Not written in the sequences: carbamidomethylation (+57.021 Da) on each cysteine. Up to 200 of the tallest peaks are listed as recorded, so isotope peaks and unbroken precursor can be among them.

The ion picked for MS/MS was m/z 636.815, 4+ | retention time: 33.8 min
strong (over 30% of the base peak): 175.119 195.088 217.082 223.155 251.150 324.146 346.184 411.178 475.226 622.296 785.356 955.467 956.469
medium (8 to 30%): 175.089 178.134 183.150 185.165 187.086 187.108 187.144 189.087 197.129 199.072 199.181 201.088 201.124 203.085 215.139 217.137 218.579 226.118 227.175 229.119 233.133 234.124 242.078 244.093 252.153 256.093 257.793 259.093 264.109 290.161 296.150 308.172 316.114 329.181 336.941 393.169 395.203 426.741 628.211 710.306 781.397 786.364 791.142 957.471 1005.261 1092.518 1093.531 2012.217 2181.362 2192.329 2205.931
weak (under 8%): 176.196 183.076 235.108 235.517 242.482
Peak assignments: 175.119 y1, 346.184 y3, 475.226 y4, 622.296 y5, 785.356 y6, 955.467 y8, 1092.518 y9, 187.108 b2, 308.172 internal-IHG, 316.114 internal-EAD, 393.169 internal-SWH-H2O, 395.203 internal-HLSG, 411.178 internal-SWH, 786.364 y6 iso1, 956.469 y8 iso1, 957.471 y8 iso2, 1093.531 y9 iso1
Match: VSWHLSGLGSEADIHGLYFEGNR 0.90
PTMs: none | Theoretical neutral mass: 2543.2193 Da | Share of listed intensity explained: 44% | Backbone bonds with an ion: 8 of 22 | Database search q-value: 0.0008 | Order not shown by the fragments: V1-S2, W3-I14, G16-L17, G21-N22

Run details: The proteins underwent trypsin digestion. Fragmentation by HCD; spectra measured on Q Exactive.